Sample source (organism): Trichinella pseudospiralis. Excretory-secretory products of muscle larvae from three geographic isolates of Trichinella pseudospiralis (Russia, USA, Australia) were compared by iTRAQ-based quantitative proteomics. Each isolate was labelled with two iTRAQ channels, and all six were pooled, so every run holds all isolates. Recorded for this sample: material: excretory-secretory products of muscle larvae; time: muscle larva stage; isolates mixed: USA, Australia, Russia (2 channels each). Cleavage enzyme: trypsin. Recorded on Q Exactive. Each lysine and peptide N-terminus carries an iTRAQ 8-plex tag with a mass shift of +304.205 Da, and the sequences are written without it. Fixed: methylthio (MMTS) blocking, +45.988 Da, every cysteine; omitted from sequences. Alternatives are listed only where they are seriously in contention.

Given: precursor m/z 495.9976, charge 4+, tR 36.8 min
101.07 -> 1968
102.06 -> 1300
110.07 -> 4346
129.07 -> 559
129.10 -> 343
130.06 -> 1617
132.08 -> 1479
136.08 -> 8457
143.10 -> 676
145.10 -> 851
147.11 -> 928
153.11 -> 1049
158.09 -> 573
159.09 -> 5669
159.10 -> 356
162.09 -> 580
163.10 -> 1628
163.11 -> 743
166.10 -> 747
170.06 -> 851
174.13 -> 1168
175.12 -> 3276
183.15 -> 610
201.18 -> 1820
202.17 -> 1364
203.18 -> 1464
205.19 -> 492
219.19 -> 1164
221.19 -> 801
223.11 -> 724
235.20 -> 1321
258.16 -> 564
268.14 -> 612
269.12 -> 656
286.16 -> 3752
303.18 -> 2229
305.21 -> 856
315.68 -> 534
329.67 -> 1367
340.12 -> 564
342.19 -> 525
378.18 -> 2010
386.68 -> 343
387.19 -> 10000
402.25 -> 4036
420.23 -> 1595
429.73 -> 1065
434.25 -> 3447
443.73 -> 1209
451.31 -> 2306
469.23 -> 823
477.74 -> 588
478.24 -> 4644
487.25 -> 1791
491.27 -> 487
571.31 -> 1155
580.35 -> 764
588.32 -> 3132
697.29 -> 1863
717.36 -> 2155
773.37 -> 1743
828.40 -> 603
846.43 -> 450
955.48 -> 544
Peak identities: y1 = 175.12; y2 = 303.18; y3 = 402.25; y4 = 588.32; y5 = 717.36; b1 = 434.25; b2 = 571.31; b2++ = 286.16; b3++ = 329.67; b4 = 773.37; b4++ = 387.19; b5++ = 443.73; b6++ = 487.25; y1-NH3 = 158.09; y6-NH3 = 828.40; b4-H2O++ = 378.18; b6-H2O = 955.48; b6-H2O++ = 478.24; int. HSD = 340.12; imm. Q = 101.07; imm. E = 102.06; imm. H = 110.07; imm. Y = 136.08; imm. W = 159.09
Match: Q(deam)HSDISYQEWVQR - 99%
Mods: deamidation on Q1 | Calculated mass: 1979.9644 Da | Error: -1.6 ppm | Intensity explained: 65% | Bond coverage: 11 of 12 | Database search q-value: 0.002 | Protein: Peptidase S1 domain-containing protein (T4D_7916, A0A0V1FPG5) | Residues: 296-308 | Taxon: Trichinella pseudospiralis | Precursor neutral mass: 1979.961 Da | Residues whose order the peaks leave open: Y7-Q8